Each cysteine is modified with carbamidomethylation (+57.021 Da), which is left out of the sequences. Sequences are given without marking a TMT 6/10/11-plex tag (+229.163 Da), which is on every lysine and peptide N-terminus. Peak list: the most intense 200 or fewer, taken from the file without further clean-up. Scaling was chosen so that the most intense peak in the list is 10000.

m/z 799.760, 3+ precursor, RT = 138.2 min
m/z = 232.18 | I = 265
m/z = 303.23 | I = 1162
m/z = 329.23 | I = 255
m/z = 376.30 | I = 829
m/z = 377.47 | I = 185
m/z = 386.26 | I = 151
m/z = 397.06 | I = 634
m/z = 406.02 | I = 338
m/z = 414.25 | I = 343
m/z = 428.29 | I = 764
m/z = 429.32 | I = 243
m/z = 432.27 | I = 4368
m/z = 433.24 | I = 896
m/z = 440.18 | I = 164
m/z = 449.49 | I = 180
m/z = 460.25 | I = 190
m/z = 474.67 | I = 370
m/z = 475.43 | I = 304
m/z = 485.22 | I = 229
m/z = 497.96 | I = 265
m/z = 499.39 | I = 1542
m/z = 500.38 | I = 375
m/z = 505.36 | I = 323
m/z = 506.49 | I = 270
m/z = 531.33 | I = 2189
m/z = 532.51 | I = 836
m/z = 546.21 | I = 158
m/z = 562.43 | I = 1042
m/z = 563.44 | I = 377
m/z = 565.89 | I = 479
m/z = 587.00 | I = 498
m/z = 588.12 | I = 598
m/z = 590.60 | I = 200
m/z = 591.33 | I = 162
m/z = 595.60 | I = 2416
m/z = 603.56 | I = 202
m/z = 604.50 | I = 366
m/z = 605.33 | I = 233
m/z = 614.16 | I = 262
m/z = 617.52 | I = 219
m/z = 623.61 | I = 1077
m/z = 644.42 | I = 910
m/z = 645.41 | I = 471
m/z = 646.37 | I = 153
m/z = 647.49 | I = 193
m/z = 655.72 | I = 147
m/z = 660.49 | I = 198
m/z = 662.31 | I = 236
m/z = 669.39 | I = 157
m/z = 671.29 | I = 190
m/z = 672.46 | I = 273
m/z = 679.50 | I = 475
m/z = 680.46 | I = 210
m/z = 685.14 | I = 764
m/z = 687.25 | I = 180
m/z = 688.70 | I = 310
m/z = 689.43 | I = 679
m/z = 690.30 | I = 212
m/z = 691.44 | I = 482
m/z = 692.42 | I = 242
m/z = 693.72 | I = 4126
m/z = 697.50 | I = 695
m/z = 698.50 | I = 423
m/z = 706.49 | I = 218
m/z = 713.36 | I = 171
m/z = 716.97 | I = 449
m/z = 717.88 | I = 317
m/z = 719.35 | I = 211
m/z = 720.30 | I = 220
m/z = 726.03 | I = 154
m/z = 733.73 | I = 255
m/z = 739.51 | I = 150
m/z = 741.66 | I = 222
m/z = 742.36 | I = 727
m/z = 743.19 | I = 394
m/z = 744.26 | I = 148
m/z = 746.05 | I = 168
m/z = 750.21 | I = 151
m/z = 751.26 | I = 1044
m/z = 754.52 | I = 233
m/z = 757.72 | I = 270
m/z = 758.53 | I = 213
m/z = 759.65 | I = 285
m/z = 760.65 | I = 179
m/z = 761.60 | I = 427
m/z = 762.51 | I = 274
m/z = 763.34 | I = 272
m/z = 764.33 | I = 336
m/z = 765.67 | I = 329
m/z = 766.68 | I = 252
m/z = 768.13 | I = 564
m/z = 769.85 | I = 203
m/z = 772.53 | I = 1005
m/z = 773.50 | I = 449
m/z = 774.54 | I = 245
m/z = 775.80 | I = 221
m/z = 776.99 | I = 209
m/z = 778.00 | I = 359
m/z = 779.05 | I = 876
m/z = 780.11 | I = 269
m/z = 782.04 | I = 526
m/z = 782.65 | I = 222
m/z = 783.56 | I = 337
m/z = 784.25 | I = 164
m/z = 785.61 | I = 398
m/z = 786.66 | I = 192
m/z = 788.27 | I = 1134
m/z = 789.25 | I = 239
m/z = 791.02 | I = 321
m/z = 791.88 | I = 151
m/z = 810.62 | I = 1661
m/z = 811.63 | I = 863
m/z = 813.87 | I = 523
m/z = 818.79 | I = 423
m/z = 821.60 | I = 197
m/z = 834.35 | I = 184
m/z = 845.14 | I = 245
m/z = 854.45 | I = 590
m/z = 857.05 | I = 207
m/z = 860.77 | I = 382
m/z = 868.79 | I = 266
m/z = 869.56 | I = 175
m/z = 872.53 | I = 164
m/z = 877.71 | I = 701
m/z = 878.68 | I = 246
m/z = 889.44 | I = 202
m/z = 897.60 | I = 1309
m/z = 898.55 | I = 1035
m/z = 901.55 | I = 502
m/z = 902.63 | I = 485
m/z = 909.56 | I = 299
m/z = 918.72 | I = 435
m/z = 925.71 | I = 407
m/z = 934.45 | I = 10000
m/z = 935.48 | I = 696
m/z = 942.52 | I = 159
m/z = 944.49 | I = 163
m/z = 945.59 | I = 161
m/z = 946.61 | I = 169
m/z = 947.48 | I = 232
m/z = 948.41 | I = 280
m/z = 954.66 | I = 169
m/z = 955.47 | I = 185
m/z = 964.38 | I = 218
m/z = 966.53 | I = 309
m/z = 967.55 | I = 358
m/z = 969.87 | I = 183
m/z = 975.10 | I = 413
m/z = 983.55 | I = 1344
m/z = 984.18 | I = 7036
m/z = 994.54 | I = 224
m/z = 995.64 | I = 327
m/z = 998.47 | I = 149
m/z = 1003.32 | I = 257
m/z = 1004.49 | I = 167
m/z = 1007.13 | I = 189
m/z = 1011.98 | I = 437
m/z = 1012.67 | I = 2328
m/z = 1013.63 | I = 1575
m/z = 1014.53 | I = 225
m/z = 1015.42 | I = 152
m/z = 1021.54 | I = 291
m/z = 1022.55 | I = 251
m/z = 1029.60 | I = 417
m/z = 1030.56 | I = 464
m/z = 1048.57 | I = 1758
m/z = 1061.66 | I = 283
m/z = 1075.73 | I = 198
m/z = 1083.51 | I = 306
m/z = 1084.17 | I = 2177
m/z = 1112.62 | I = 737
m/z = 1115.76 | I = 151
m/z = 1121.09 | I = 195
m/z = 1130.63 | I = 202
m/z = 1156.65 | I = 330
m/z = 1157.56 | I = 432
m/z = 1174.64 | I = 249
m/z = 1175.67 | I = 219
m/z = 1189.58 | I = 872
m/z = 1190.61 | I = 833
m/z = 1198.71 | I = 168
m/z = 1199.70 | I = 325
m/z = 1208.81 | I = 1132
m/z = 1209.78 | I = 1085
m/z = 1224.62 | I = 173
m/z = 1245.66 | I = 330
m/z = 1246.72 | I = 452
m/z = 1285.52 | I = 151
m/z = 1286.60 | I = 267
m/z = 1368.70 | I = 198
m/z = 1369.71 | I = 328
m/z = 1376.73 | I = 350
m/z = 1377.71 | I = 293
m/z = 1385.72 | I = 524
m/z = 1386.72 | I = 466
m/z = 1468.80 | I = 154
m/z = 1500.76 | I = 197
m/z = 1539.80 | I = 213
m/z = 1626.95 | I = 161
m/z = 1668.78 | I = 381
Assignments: 232.18 y2 +GR, 303.23 y3 +A, 432.27 y4 +E, 531.33 y5 +V, 644.42 y6 +L, 772.53 y7 +Q, 1029.60 y9 +QE, 1189.58 y10 +C, 595.60 y10++, 1385.72 y12 +PV, 693.72 y12++, 1500.76 y13 +S[Formyl], 751.26 y13++, 329.23 b1 +V, 428.29 b2 +V, 499.39 b3 +A, 697.50 b5 +PT, 810.62 b6 +I, 897.60 b7 +S, 1012.67 b8 +S[Formyl], 1208.81 b10 +PV, 934.45 b15++, 983.55 b16++ +V, 414.25 y4-H2O, 679.50 b5-H2O, 429.32 b2 isotope, 433.24 y4 isotope, 500.38 b3 isotope, 532.51 y5 isotope, 645.41 y6 isotope, 680.46 b5-H2O isotope, 773.50 y7 isotope, 811.63 b6 isotope, 1013.63 b8 isotope, 1209.78 b10 isotope, 1386.72 y12 isotope
Possible peptides: {"VVAPTISS[Formyl]PVCQEQLVEAGR": 0.75, "VVAPTIS[Formyl]SPVCQEQLVEAGR": 0.15}
Observed mass: 2396.258 Da

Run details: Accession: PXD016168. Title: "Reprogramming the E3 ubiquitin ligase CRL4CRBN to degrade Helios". Sample source (organism): Homo sapiens. The sample: run type: fraction series; strain: Jurkat; material: cells; health: T-cell acute lymphoblastic leukemia cell line; time: 4 hours; tmt channels: vehicle (DMSO) x3, ALV1 1 µM, ALV2 1 µM; fraction: 24. The peptides come from proteins digested with trypsin. The mass spectrometer used was Orbitrap Fusion Lumos, with CID as the fragmentation method. Expect fragment mass errors of up to 0.5 m/z.